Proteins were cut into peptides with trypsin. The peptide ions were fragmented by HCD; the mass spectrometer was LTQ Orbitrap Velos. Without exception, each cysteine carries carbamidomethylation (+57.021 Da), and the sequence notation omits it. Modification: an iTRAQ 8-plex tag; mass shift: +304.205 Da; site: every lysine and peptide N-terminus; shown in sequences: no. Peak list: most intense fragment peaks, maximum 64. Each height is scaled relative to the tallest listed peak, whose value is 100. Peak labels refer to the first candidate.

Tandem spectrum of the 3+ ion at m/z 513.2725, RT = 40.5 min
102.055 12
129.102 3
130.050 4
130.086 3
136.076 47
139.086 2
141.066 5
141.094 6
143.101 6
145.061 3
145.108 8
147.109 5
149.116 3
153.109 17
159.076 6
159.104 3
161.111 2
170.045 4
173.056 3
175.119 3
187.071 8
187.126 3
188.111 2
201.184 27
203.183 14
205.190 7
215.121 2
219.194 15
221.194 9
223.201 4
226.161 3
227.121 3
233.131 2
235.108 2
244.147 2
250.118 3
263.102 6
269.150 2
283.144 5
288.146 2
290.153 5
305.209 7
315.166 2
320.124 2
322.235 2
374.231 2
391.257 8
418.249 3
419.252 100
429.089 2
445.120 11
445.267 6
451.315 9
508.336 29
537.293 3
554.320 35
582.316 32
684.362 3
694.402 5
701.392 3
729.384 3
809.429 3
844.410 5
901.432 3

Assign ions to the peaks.
b1 419.252; Y immonium 136.076; a2 554.320; b2 582.316; y2 508.336; E immonium 102.055; y1 451.315; int GE 187.071; a1 391.257; whole tag 305.209; int FD 263.102; int GE-CO 159.076; y4 694.402; b4 844.410; int DG 173.056; b3 729.384; a3 701.392; b5 901.432; y5 809.429; y1^2 226.161; int DG-CO 145.061; int FD-CO 235.108; int FDG 320.124

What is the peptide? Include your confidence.
NYFDGEGK
Estimated probability: 99%

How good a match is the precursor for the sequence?
The deviation from the calculated m/z of 513.2751 is -5.0 ppm.

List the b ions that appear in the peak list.
b1, b2, b3, b4 and b5.

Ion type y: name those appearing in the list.
y1, y2, y4 and y5.